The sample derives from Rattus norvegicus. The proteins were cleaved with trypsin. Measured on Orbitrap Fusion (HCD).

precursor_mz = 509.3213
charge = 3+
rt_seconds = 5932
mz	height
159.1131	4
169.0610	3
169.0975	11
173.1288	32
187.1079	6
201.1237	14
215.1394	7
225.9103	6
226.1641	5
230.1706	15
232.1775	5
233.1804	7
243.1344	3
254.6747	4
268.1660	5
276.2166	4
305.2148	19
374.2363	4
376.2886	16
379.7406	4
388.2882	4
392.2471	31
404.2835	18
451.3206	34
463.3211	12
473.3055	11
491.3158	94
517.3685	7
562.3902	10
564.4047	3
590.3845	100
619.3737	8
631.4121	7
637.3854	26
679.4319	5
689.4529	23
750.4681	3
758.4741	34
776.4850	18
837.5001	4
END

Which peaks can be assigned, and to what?
y1 +K(+304.21) 451.3206, y1^2 226.1641, y2^2 +G 254.6747, y3 +E 637.3854, y4 +L 750.4681, y5 +S 837.5001, b2 +(+304.21)-LV 517.3685, b4 +AT 689.4529, b5 +S 776.4850, y2-NH3 491.3158, y3-H2O 619.3737, b5-H2O 758.4741, internal SL-CO 173.1288, internal SL 201.1237, internal LE-CO 215.1394, internal LE 243.1344, cleaved tag 305.2148

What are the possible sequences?
(+304.21)-LVATSLEGK(+304.21) - confident

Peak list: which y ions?
y1, y2, y3, y4 and y5.

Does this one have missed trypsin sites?
None present.

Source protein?
Dynein axonemal assembly factor 10 (Dnaaf10, A0ABK0LB32), residues 237 to 245 (other genes whose proteins hold it: 1).

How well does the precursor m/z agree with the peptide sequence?
Calc. m/z 509.3197, error +3.2 ppm.